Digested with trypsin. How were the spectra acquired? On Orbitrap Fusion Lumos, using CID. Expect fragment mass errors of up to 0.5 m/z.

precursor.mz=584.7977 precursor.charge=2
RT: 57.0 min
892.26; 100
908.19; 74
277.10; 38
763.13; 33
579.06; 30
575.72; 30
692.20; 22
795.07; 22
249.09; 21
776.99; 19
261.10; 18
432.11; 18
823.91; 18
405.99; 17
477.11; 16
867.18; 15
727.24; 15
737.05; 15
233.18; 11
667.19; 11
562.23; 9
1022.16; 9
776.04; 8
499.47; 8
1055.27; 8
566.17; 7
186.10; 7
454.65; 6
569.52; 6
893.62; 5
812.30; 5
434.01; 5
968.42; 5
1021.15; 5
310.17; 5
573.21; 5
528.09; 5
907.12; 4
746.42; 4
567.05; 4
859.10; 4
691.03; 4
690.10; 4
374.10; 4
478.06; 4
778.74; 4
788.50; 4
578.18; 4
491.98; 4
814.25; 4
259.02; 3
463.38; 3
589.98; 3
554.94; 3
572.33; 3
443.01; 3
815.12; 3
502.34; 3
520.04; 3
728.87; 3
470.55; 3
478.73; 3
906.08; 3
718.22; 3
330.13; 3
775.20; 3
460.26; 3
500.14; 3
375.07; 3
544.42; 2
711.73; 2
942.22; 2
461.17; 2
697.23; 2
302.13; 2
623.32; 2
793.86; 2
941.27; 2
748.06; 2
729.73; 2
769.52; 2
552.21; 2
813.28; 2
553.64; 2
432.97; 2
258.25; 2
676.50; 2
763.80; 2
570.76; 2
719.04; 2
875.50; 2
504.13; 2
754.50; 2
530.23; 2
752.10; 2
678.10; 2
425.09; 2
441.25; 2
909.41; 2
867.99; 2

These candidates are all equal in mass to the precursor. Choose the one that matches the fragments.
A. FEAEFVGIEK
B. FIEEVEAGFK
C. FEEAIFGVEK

Answer: C
Matched b and y ions per candidate: 7 for A, 6 for B and 14 for C.

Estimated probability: 99%
Labelled peaks: 249.09 (a2), 277.10 (b2), 405.99 (b3), 432.11 (y4), 432.97 (y4 isotope), 477.11 (b4), 478.06 (b4 isotope), 562.23 (y5-NH3 or a5), 575.72 (precursor-H2O++), 579.06 (y5), 589.98 (b5), 692.20 (y6), 737.05 (b6), 763.13 (y7), 892.26 (y8), 1022.16 (b9)